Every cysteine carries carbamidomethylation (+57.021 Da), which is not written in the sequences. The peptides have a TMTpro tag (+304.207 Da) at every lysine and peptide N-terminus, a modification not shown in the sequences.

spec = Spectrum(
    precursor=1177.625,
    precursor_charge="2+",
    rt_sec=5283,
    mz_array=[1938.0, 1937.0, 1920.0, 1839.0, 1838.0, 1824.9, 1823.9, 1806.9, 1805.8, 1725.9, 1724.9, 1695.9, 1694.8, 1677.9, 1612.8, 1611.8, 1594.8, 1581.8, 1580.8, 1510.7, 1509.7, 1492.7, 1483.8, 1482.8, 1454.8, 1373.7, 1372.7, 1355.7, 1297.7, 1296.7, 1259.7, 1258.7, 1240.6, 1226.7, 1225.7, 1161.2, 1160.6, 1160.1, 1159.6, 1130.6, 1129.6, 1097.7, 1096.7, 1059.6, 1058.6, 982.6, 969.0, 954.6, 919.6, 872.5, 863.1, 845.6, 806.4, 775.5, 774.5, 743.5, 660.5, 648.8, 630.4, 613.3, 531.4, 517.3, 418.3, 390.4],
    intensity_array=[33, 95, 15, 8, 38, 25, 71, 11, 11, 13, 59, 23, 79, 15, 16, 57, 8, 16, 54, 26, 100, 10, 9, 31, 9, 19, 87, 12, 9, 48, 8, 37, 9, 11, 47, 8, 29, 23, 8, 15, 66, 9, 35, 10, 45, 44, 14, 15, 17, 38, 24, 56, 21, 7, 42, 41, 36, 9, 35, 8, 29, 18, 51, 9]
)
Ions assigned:
  390.4 a1
  418.3 b1 or y3
  517.3 y4
  531.4 b2
  630.4 y5
  648.8 b9²⁺
  660.5 b3
  743.5 y6
  774.5 b4
  775.5 b4 isotope
  806.4 b11²⁺
  845.6 b5
  863.1 b12²⁺
  872.5 y7
  919.6 b13²⁺
  954.6 a6
  969.0 y16²⁺ or b14²⁺
  982.6 b6
  1058.6 y8
  1059.6 y8 isotope
  1096.7 b7
  1097.7 b7 isotope
  1129.6 y9
  1130.6 y9 isotope
  1225.7 b8
  1226.7 b8 isotope
  1240.6 y10-H2O
  1258.7 y10
  1259.7 y10 isotope
  1296.7 b9
  1297.7 b9 isotope
  1355.7 y11-NH3
  1372.7 y11
  1373.7 y11 isotope
  1454.8 a10
  1482.8 b10
  1483.8 b10 isotope
  1492.7 y12-NH3
  1509.7 y12
  1510.7 y12 isotope
  1580.8 y13
  1581.8 y13 isotope
  1594.8 b11-NH3
  1611.8 b11
  1612.8 b11 isotope
  1677.9 y14-NH3
  1694.8 y14
  1695.9 y14 isotope
  1724.9 b12
  1725.9 b12 isotope
  1805.8 y15-H2O
  1823.9 y15
  1824.9 y15 isotope
  1838.0 b13
  1839.0 b13 isotope
  1920.0 y16-NH3 or b14-NH3
  1937.0 y16
  1938.0 y16 isotope
Proposed sequence: LIENAHNEAWEILVENR
Est. probability: 99%
Modified residues: only the fixed ones; Chemical formula: C98[13C]7H165N27[15N]2O32; Intensity explained: 95%; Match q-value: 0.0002; Source protein: ATP-dependent zinc metalloprotease FtsH (ftsH, A0A291QCN8); Position in protein: 558-574; Measured neutral mass: 2353.235 Da; Residues whose order the peaks leave open: V14-R17

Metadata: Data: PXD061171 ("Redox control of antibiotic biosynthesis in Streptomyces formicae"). The sample originates from Streptomyces formicae. Experimental condition: material: whole-cell biomass; medium: SFM agar; time: 5 days growth. Proteins were subjected to digestion with trypsin. The peptide ions were fragmented by CID; the mass spectrometer was Orbitrap Eclipse. Low-resolution MS/MS; allow 0.5 m/z on fragment masses.